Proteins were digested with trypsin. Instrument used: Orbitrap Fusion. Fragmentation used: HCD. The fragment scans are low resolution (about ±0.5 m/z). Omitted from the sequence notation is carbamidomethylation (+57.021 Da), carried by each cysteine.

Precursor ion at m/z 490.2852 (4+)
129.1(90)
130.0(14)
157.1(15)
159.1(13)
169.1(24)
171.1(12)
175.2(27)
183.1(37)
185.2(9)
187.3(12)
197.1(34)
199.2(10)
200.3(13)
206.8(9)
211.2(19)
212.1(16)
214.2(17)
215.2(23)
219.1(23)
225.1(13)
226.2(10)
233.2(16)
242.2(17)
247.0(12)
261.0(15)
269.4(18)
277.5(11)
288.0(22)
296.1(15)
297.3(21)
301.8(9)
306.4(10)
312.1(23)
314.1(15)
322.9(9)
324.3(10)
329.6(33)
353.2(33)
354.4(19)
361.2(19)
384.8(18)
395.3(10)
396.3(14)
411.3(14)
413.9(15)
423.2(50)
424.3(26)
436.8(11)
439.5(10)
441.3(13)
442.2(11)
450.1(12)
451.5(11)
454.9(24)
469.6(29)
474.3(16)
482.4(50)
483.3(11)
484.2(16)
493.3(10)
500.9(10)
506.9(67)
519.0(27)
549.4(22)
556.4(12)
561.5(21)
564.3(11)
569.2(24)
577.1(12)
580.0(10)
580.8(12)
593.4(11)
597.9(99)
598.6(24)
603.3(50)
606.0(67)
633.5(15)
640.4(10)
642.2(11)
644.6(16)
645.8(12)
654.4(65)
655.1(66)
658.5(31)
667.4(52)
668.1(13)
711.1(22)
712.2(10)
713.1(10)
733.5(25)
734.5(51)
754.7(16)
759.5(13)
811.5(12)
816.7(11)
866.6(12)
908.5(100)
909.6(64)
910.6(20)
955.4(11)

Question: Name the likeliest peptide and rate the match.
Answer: QLAGAPLLGTKPSLEAVHR (very strong, 99%)

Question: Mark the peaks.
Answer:
175.2: y1
214.2: a2
242.2: b2
312.1: y2
353.2: b4-NH3
411.3: y3
423.2: b5-H2O
441.3: b5
482.4: y4
483.3: y4 M+1
506.9: y14+++
519.0: y9++
597.9: y11++
633.5: b7-H2O
654.4: y12++
711.1: y13++
759.5: y14++
811.5: y7
908.5: y8
909.6: y8 M+1

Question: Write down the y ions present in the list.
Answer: y1, y2, y3, y4, y7, y8, y9, y11, y12, y13 and y14.

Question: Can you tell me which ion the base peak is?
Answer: Ion y8 is the peak at m/z 908.5: the last 8 residues (PSLEAVHR), charge 1+.